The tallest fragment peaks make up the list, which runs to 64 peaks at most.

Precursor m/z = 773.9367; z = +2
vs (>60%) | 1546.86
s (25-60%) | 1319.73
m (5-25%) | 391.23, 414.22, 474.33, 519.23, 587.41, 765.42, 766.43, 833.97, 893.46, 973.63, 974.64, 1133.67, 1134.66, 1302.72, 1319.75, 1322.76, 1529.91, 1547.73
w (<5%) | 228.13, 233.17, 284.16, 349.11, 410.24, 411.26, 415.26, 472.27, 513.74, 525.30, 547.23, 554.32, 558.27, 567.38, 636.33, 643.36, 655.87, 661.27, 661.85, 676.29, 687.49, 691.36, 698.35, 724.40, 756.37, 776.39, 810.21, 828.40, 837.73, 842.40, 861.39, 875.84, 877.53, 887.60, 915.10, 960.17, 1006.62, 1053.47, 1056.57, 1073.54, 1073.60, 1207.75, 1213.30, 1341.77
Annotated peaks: 474.33 is y3; 587.41 is y4; 973.63 is y8; 1133.67 is y9; 1319.73 is y10; 724.40 is y11 2+; 228.13 is b2; 414.22 is b3; 661.27 is b5; 861.39 is b7; 1073.54 is b9; 1302.72 is y10-NH3; 765.42 is parent-NH3 2+; 1546.86 is parent; 547.23 is internal WC[+57.0215]SL
Peptide call: VQWC[+57.0215]SLSVIK[+86.0368]LK (confidence 0.75) or VQWC[+57.0215]SLSVIKLK[+86.0368] (confidence 0.15)
The doubt is over which residue is modified.
Species: Mus musculus | Precursor neutral mass: 1545.859 Da

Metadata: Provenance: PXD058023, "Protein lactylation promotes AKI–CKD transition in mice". Organism(s): Mus musculus. The sample: material: kidney. Proteolysis: trypsin. Tandem mass spectra were obtained on timsTOF Pro. Charge deconvolution was applied to those fragments whose charge was readable.